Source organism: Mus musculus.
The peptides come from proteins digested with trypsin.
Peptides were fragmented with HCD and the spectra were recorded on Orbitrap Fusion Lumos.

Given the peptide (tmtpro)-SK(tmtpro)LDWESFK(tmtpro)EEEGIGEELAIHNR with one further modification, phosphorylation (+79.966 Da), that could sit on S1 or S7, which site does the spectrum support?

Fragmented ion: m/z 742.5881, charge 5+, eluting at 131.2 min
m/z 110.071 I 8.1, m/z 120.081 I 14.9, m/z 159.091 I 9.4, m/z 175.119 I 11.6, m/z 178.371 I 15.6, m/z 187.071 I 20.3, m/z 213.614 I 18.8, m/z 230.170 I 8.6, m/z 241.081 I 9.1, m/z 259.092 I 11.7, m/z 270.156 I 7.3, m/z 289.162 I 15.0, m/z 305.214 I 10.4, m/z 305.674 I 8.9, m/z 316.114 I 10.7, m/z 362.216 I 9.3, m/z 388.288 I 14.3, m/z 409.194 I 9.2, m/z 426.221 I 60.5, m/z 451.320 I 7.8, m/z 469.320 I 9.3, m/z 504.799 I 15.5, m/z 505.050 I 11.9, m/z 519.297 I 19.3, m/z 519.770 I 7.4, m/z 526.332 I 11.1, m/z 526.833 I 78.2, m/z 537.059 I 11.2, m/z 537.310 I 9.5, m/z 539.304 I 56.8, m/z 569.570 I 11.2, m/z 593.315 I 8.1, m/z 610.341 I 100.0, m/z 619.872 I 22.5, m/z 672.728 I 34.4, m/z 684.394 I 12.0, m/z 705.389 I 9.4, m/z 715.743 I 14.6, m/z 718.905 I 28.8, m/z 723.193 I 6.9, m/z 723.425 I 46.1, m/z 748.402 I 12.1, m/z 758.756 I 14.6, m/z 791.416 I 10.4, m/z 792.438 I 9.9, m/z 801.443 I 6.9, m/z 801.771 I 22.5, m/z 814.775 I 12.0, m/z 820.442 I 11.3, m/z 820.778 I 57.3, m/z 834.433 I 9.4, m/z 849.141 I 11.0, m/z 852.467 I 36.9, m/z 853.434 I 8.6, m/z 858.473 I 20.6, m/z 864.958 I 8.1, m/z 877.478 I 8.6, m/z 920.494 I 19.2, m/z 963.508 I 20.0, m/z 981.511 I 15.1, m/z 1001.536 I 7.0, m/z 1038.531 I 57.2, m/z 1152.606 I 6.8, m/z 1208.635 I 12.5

The modification is placed on S7, which gives (tmtpro)-SK(tmtpro)LDWES(ph)FK(tmtpro)EEEGIGEELAIHNR. Placement on S7 fits b4²⁺ at 526.833, b5²⁺ at 619.872 and b6²⁺ at 684.394; placement on S1 does not.

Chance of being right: 99%
Fragment ions: {"110.071": "immonium H", "120.081": "immonium F", "159.091": "immonium W", "175.119": "y1", "187.071": "int EG", "213.614": "y3²⁺", "241.081": "int EE-H2O", "259.092": "int EE", "270.156": "y4²⁺", "289.162": "y2", "305.214": "whole tag", "305.674": "y5²⁺", "316.114": "int EEG", "362.216": "y6²⁺", "409.194": "y3-NH3", "426.221": "y3", "469.320": "b3²⁺", "519.770": "y9²⁺", "526.833": "b4²⁺", "539.304": "y4", "593.315": "y5-NH3", "610.341": "y5", "619.872": "b5²⁺", "684.394": "b6²⁺", "705.389": "b9³⁺", "718.905": "b7-H3PO4²⁺", "723.425": "y6", "748.402": "b10³⁺", "791.416": "b11³⁺", "792.438": "b8-H3PO4²⁺", "820.442": "int K(tmtpro)EEE", "834.433": "b12³⁺", "852.467": "y7", "853.434": "b13³⁺", "963.508": "y8-H2O", "981.511": "y8", "1038.531": "y9", "1208.635": "y11"}